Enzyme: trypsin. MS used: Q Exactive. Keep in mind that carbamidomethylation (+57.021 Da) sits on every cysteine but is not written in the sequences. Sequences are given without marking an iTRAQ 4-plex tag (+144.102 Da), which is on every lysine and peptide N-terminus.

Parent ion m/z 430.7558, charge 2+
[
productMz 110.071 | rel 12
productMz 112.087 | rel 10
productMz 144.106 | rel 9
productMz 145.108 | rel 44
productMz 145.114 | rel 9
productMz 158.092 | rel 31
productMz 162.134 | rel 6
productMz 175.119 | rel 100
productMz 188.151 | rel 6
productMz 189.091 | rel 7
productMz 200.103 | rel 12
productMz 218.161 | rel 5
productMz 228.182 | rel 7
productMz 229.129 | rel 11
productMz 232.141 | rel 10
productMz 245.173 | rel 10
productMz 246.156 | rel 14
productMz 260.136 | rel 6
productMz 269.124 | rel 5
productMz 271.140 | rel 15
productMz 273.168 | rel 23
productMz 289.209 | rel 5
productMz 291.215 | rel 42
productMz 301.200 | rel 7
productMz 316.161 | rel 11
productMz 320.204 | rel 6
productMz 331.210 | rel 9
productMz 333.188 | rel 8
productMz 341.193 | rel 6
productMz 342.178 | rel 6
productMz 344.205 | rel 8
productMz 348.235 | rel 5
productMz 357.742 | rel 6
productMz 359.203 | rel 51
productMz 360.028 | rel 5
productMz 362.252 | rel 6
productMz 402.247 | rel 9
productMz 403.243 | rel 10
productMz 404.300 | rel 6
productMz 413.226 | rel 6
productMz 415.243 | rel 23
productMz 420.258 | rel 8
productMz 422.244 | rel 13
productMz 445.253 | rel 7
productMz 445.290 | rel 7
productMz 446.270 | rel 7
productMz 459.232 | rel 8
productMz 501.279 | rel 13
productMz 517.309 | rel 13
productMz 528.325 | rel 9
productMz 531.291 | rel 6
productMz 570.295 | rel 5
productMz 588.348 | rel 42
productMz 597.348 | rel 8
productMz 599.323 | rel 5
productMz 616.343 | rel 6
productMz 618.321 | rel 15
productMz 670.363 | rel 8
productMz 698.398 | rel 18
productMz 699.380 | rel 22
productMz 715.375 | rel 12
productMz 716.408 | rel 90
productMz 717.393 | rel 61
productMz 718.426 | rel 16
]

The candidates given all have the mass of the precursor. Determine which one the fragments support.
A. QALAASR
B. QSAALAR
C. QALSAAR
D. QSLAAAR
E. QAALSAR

E fits best.

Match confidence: almost certain
Peak labels: y1+ (175.119), intact tag (145.108), y6+ (588.348), y1-NH3+ (158.092), b3+ (415.243), b1+ (273.168), y2+ (246.156), precursor-NH3++ (422.244), y5+ (517.309), y3-NH3+ (316.161), y2-NH3+ (229.129), immonium R-NH3 (112.087), a1+ (245.173), b4+ (528.325), b5-H2O+ (597.348), y3+ (333.188), b2+ (344.205), y4+ (446.270)